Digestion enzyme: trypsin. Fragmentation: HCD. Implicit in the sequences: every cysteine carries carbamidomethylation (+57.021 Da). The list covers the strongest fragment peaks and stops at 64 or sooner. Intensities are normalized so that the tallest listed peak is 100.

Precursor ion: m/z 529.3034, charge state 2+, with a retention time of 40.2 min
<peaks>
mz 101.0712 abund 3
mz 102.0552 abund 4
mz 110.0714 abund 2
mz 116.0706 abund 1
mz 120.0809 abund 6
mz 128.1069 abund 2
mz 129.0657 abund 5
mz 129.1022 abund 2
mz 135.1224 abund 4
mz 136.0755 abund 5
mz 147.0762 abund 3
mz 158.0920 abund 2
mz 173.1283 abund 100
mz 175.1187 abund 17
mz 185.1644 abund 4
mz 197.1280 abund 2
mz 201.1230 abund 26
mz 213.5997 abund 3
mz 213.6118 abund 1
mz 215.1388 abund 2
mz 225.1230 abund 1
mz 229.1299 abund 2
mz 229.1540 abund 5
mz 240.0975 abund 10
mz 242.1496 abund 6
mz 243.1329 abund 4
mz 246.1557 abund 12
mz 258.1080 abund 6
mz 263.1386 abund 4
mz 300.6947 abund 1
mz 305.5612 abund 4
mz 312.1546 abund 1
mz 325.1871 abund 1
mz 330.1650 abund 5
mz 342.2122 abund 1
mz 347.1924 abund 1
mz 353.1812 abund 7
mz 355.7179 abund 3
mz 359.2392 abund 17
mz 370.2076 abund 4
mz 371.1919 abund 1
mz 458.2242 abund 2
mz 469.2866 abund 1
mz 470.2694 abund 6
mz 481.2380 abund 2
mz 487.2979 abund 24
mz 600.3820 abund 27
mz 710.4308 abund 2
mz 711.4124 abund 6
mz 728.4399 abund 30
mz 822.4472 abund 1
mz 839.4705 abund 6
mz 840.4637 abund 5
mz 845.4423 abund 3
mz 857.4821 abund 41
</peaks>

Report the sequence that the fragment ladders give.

Converting the precursor at m/z 529.3034 (2+) to neutral mass gives 1056.592 Da.

y series, C-terminal end first, starting from the mass of water plus a proton (19.018):
y1 175.1187: +156.1009 = R
y2 246.1557: +71.0370 = A
y3 359.2392: +113.0835 = L/I
y4 487.2979: +128.0587 = Q
y5 600.3820: +113.0841 = L/I
y6 728.4399: +128.0579 = Q
y7 857.4821: +129.0422 = E
MH+ - last y ion: 200.12 = possibly L/I + S, or T + V (order not shown)

The b-ion series, read from the N-terminus, with a start of 1.007 (one proton):
b2 201.1230: +200.1157 = possibly L/I + S, or T + V (order not shown)
b3 330.1650: +129.0420 = E
b4 458.2242: +128.0592 = Q

Result: (200.1157 Da)EQLQLAR, incomplete where a mass is shown. L is written for L/I.

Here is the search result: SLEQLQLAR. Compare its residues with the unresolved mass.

SL accounts for the 200.1157 gap (calc. 200.116).
Total: 1056.593 Da calculated, 1056.592 Da from the precursor.

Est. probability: 0.99
Peak labels:
101.0712: Imm-Q
102.0552: Imm-E
158.0920: y1-NH3
173.1283: a2
175.1187: y1
201.1230: b2
215.1388: int LE-CO
225.1230: int LE-H2O
229.1299: y2-NH3
240.0975: int EQ-H2O
242.1496: int QL
243.1329: int LE
246.1557: y2
258.1080: int EQ
300.6947: y5(2+)
312.1546: b3-H2O
330.1650: b3
342.2122: y3-NH3
353.1812: int LEQ-H2O
359.2392: y3
370.2076: int QLQ
371.1919: int LEQ
458.2242: b4
469.2866: y4-H2O
470.2694: y4-NH3
487.2979: y4
600.3820: y5
711.4124: y6-NH3
728.4399: y6
839.4705: y7-H2O
840.4637: y7-NH3
857.4821: y7